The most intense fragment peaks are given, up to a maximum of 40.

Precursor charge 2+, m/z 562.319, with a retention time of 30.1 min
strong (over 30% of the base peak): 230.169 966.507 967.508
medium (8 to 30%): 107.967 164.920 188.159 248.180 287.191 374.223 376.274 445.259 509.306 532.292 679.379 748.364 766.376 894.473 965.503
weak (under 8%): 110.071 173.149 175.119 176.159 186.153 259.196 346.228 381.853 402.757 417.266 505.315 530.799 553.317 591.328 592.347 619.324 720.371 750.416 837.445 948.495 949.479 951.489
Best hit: [+229.1629]-GSASSEK[+229.1629]
Confidence: secure, 99%
Mods: a TMT 6/10/11-plex tag on the N-terminus and a TMT 6/10/11-plex tag on K7
Elemental formula: C41[13C]8H84N10[15N]2O17
Calculated mass: 1122.6286 Da
Explained intensity: 48%
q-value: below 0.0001
Neutral mass: 1122.623 Da
Fragment ions: 376.274 y_1 | 505.315 y_2 | 592.347 y_3 | 679.379 y_4 | 750.416 y_5 | 837.445 y_6 | 287.191 b_1 | 374.223 b_2 | 445.259 b_3 | 532.292 b_4 | 619.324 b_5 | 748.364 b_6 | 259.196 a_1 | 346.228 a_2 | 417.266 a_3 | 591.328 a_5 | 720.371 a_6 | 553.317 prec-18^2 | 230.169 cleaved tag

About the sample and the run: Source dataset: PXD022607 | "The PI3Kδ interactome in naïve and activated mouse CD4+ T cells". The sample originates from Mus musculus. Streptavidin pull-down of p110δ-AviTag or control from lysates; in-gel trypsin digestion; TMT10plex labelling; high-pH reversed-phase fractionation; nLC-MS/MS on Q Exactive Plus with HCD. Digest: trypsin. Fragment spectra were generated by HCD and measured on Q Exactive Plus.